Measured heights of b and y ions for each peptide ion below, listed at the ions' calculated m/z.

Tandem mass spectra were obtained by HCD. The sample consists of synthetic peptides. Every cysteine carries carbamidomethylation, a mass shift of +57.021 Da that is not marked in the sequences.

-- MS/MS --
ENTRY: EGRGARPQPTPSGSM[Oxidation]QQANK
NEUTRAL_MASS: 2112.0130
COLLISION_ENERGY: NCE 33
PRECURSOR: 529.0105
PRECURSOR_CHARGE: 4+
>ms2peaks
646.3287,100.0 "b13 2+"; 525.7756,59.8 "b10 2+"; 689.8447,55.1 "b14 2+"; 617.8180,32.3 "b12 2+"; 588.3100,27.6 "y5"; 332.1928,21.8 "y3"
426.7254,19.7 "b8 2+"; 763.3624,17.6 "b15 2+"; 460.2514,17.2 "y4"; 261.1557,16.1 "y2"; 350.8528,15.0 "b10 3+"; 147.1128,14.7 "y1"
735.3454,10.1 "y6"; 368.1763,8.6 "y6 2+"; 827.3917,5.3 "b16 2+"; 966.4309,4.7 "y9"; 471.2310,4.5 "b5"; 594.6165,4.3 "b17 3+"
822.3774,3.9 "y7"; 656.3098,3.7 "b19 3+"

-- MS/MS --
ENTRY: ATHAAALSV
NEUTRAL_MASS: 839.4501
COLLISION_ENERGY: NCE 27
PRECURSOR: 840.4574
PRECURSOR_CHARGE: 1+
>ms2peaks
636.3464,100.0 "b7"; 523.2623,98.3 "b6"; 452.2252,52.0 "b5"; 381.1881,39.7 "b4"; 723.3784,36.6 "b8"; 310.1510,20.9 "b3"
668.3726,13.8 "y7"; 531.3137,2.2 "y6"; 769.4203,0.9 "y8"; 318.2024,0.6 "y3"

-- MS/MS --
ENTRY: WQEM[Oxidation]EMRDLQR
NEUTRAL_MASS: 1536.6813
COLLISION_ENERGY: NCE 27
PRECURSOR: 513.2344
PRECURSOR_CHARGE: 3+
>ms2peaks
612.2790,100.0 "y9 2+"; 676.3083,82.7 "y10 2+"; 409.7187,21.3 "y6 2+"; 547.7577,18.9 "y8 2+"; 416.2616,10.9 "y3"; 315.1452,8.3 "b2"
175.1190,6.9 "y1"; 474.2400,6.8 "y7 2+"; 344.1985,2.5 "y5 2+"

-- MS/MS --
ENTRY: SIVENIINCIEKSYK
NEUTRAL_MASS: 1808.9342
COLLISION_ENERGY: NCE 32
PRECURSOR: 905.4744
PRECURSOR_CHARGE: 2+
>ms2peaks
1154.5874,100.0 "y9"; 201.1234,93.9 "b2"; 1041.5034,83.7 "y8"; 805.4163,55.5 "y13 2+"; 300.1918,46.4 "b3"; 397.2082,36.4 "y3"
656.3614,35.1 "b6"; 1381.7144,29.2 "y11"; 525.3031,29.0 "y4"; 543.2773,28.7 "b5"; 755.8821,27.6 "y12 2+"; 1267.6715,26.9 "y10"
927.4604,26.3 "y7"; 654.3457,25.2 "y5"; 1510.7570,22.7 "y12"; 691.3608,22.2 "y11 2+"; 429.2344,18.2 "b4"; 147.1128,16.4 "y1"
310.1761,16.2 "y2"; 767.4298,12.5 "y6"; 1609.8254,7.7 "y13"; 769.4454,4.7 "b7"; 1043.5190,3.9 "b9"; 634.3394,3.5 "y10 2+"
883.4883,3.1 "b8"; 577.7974,2.7 "y9 2+"; 1500.7727,2.7 "b13"; 861.9584,1.7 "y14 2+"; 1285.6456,1.6 "b11"; 521.2553,1.0 "y8 2+"

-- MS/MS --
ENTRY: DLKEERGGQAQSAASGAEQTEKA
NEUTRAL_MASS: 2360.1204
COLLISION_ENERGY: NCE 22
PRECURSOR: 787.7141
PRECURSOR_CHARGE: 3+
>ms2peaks
721.3552,100.0 "b14 2+"; 920.4319,78.1 "y9"; 764.8712,69.3 "b15 2+"; 991.4691,60.7 "y10"; 606.8020,56.8 "b11 2+"; 685.8366,56.7 "b13 2+"
833.4000,40.6 "y8"; 650.3180,37.6 "b12 2+"; 1002.9645,35.4 "y20 2+"; 893.4218,32.9 "b18 2+"; 1072.4962,30.2 "b21 2+"; 542.7727,29.1 "b10 2+"
1149.5382,27.9 "y12"; 776.3785,27.0 "y7"; 218.1499,21.9 "y2"

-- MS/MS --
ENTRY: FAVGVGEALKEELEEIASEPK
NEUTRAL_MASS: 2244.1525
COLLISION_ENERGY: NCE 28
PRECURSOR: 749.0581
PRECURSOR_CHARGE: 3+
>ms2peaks
964.4966,100.0 "y18 2+"; 886.4517,91.3 "y16 2+"; 219.1128,81.6 "b2"; 1014.0308,61.6 "y19 2+"; 244.1656,30.6 "y2"; 375.2027,29.2 "b4"
531.2773,24.5 "y5"; 935.9858,18.1 "y17 2+"; 902.4465,17.9 "y8"; 318.1812,17.8 "b3"; 773.4039,15.2 "y7"; 1049.5493,15.1 "y20 2+"
474.2711,15.0 "b5"; 1050.0308,14.8 "b20 2+"; 644.3614,13.7 "y6"; 1015.5306,13.0 "y9"; 460.2402,12.5 "y4"; 793.4196,9.9 "y14 2+"
936.9831,9.4 "b18 2+"; 857.9409,9.1 "y15 2+"; 857.9485,9.1 "b16 2+"; 701.3590,7.8 "y12 2+"; 801.4065,7.7 "b15 2+"; 757.9011,5.9 "y13 2+"
1273.6158,5.6 "y11"; 615.8219,4.8 "b12 2+"; 736.8852,4.8 "b14 2+"; 373.2082,4.5 "y3"; 844.4564,4.3 "b9"; 1144.5732,3.1 "y10"
1230.6365,3.0 "b12"; 731.3723,3.0 "b8"; 672.3639,2.8 "b13 2+"; 660.3351,2.4 "b7"; 508.2690,2.4 "y9 2+"; 1401.7108,2.0 "y12"
1343.7206,2.0 "b13"; 551.3006,1.7 "b11 2+"; 147.1128,1.7 "y1"; 893.4671,1.2 "b17 2+"; 322.6843,1.2 "y6 2+"; 972.5513,1.1 "b10"
1101.5939,1.0 "b11"; 637.3115,0.9 "y11 2+"; 451.7269,0.8 "y8 2+"